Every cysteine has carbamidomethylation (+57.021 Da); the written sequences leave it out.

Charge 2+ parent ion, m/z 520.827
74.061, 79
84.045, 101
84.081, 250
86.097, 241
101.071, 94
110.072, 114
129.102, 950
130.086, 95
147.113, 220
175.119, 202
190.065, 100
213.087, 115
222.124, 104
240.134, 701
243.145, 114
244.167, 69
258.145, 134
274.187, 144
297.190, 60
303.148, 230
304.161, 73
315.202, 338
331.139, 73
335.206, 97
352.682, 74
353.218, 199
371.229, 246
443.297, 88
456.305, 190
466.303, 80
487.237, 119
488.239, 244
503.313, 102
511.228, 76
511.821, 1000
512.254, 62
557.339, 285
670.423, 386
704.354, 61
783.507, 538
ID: EKLINKPAK (99%)
Modifications: none | Calculated monoisotopic mass: 1039.6390 Da | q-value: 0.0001 | Observed mass: 1039.639 Da | Order taken from the database: P7-A8
Assignments: 147.11 (y1); 315.20 (y3); 443.30 (y4); 557.34 (y5); 670.42 (y6); 783.51 (y7); 456.31 (y8++); 258.15 (b2); 371.23 (b3); 129.10 (y1-H2O); 130.09 (y1-NH3); 297.19 (y3-H2O); 240.13 (b2-H2O); 353.22 (b3-H2O); 466.30 (b4-H2O); 511.82 (precursor-H2O++); 243.15 (int NK); 84.05 (immonium E-H2O); 84.08 (immonium K-NH3); 86.10 (immonium L/I)

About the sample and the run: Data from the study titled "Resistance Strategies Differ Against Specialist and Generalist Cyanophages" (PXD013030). Sample details: organism: Synechococcus; treatment: cyanophage infection. Proteolysis: trypsin. Acquisition details: instrument Q Exactive, fragmentation HCD.